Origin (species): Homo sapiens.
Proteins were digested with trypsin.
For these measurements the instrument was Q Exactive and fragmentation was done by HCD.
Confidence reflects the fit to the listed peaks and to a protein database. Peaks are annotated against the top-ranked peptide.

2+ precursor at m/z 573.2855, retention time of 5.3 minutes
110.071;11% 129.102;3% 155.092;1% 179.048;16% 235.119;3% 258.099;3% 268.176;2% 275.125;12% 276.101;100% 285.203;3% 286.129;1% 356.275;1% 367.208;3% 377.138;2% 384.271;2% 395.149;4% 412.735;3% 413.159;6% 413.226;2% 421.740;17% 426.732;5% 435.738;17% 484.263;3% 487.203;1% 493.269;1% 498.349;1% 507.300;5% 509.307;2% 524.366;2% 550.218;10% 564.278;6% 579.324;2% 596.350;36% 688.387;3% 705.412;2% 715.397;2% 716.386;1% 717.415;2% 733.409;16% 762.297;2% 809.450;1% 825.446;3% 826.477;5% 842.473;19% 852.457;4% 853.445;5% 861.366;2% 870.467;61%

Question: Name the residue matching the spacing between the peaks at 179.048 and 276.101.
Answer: The step is 97.053; proline (P) has residue mass 97.053 and matches it.

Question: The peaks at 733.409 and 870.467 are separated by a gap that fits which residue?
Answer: The gap equals 137.058 and corresponds to histidine (H), which has a residue mass of 137.059.

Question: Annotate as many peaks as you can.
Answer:
- y1, 179.048
- y2, 276.101
- y3, 413.159
- y4, 550.218
- y6, 762.297
- y7, 861.366
- b2, 285.203
- b3, 384.271
- b5, 596.350
- b6, 733.409
- b6 2+, 367.208
- b7, 870.467
- b7 2+, 435.738
- b8 2+, 484.263
- y3-H2O, 395.149
- b2-NH3, 268.176
- b5-NH3, 579.324
- b6-H2O, 715.397
- b6-NH3, 716.386
- b7-H2O, 852.457
- b7-NH3, 853.445
- b7-H2O 2+, 426.732
- a3, 356.275
- a6, 705.412
- a7, 842.473
- precursor-H2O 2+, 564.278
- internal HP, 235.119
- internal HH, 275.125
- internal PDHH, 487.203
- Imm-H, 110.071

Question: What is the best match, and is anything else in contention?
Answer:
1. KRVPDHHPC(+57.02) (99%)

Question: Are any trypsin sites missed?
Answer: Total missed: 2 (after K1 and R2).

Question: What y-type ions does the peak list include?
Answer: y1, y2, y3, y4, y6 and y7.

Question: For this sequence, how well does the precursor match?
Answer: Calc. m/z 573.2853, error +0.4 ppm.